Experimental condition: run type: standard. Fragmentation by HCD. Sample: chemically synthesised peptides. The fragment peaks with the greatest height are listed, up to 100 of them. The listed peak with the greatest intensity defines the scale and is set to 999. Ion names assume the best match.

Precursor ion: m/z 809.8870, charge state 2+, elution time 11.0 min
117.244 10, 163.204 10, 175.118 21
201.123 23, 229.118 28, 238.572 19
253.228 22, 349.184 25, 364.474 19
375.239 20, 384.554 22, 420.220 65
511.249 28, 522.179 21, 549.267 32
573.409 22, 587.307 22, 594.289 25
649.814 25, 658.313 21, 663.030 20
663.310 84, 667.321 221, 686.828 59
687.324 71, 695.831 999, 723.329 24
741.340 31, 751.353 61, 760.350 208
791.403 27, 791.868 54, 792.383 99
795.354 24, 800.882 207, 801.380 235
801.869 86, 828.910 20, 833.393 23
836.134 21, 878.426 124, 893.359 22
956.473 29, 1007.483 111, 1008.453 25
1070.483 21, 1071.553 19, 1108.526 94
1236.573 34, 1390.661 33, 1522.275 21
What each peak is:
- 175.118: y1
- 349.184: y3
- 420.220: y4
- 549.267: y5
- 663.310: y6
- 791.403: y7
- 878.426: y8
- 1007.483: y9
- 1108.526: y10
- 1236.573: y11
- 667.321: y12^2
- 1390.661: y13
- 695.831: y13^2
- 760.350: y14^2
- 229.118: b2
- 511.249: b5
- 741.340: b7
- 956.473: b9
- 658.313: y12-H2O^2
- 686.828: y13-H2O^2
- 687.324: y13-NH3^2
- 751.353: y14-H2O^2
- 594.289: b6-H2O
- 723.329: b7-H2O
- 201.123: a2
- 800.882: precursor-H2O^2
- 801.380: precursor-NH3^2
Candidate: VEGPQTESKNEASSR
Confidence: near certain
Modifications: none | Error: +0.0 ppm | Explained intensity: 81% | Neutral mass: 1617.759 Da | Order not shown by the fragments: none